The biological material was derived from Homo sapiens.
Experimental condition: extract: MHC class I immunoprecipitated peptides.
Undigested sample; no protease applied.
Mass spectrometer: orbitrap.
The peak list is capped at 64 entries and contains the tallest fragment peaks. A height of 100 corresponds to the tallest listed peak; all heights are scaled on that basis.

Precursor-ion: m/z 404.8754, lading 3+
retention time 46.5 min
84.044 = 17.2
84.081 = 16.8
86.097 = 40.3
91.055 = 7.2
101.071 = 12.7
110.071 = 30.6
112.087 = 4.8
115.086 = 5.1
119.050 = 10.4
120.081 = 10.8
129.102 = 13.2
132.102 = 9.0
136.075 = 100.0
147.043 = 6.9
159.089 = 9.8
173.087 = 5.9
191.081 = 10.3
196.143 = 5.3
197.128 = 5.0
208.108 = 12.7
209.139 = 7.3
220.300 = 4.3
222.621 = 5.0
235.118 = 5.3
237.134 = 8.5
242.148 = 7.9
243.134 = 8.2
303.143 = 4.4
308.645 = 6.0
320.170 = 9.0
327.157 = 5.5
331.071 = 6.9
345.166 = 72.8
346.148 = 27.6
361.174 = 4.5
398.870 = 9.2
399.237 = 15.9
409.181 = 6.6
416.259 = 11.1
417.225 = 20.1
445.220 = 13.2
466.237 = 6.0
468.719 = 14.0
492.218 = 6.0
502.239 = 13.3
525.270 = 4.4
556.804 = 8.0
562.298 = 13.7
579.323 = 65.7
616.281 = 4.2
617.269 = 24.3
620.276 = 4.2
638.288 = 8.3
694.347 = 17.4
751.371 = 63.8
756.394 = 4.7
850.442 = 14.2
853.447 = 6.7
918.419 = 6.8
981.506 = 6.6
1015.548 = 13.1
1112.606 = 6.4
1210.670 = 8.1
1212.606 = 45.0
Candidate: QPHVGDYRQL
How sure: very high, 99%
Error: -0.3 ppm
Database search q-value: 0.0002
Measured neutral mass: 1211.604 Da
Residues whose order the peaks leave open: Q1-H3, R8-Q9
Interpreted peaks: 132.10 -> y1+ +L; 416.26 -> y3+ +RQ; 579.32 -> y4+ +Y; 694.35 -> y5+ +D; 751.37 -> y6+ +G; 850.44 -> y7+ +V; 242.15 -> y2-H2O+; 243.13 -> y2-NH3+; 399.24 -> y3-NH3+; 562.30 -> y4-NH3+; 208.11 -> b2-H2O+; 345.17 -> b3-H2O+; 346.15 -> b3-NH3+; 173.09 -> b3-H2O++; 445.22 -> b4-NH3+; 222.62 -> b4-H2O++; 502.24 -> b5-NH3+; 616.28 -> b6-H2O+; 617.27 -> b6-NH3+; 308.65 -> b6-H2O++; 468.72 -> b8-NH3++; 101.07 -> a1+; 398.87 -> precursor-H2O+++; 1212.61 -> precursor+; 209.14 -> internal-HV-CO; 235.12 -> internal-PH; 237.13 -> internal-HV; 320.17 -> internal-YR; 409.18 -> internal-HVGD; 492.22 -> internal-GDYR; 84.04 -> imm. Q-NH3; 86.10 -> imm. L/I; 110.07 -> imm. H; 112.09 -> imm. R-NH3; 136.08 -> imm. Y